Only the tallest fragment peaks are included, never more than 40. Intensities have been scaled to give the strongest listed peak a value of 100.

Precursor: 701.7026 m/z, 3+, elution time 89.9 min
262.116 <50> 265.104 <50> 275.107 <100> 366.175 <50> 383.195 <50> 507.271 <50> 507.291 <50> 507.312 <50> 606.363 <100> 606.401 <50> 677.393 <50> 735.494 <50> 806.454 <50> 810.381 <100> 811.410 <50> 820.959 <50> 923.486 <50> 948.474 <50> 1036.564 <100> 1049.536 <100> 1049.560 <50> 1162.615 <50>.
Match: EYGLIDHIIGGEEAVFNVK (fairly confident, 90%)
PTMs: none
Mass error: +8.3 ppm
Cleavages seen: 6 of 18
Species: Chlamydomonas reinhardtii
Precursor neutral mass: 2102.086 Da
Order not fixed by the main ion series: E1-I8, G10-E12, F16-K19
Explained peaks: 275.11 (b2-18); 606.36 (y5); 810.38 (b7-18); 1036.56 (b9-18); 1049.54 (y10); 507.29 (y4); 677.39 (y6); 806.45 (y7); 1162.62 (y11)

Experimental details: The material is from Chlamydomonas reinhardtii. Cleaved with trypsin. Acquisition was done on TripleTOF 5600.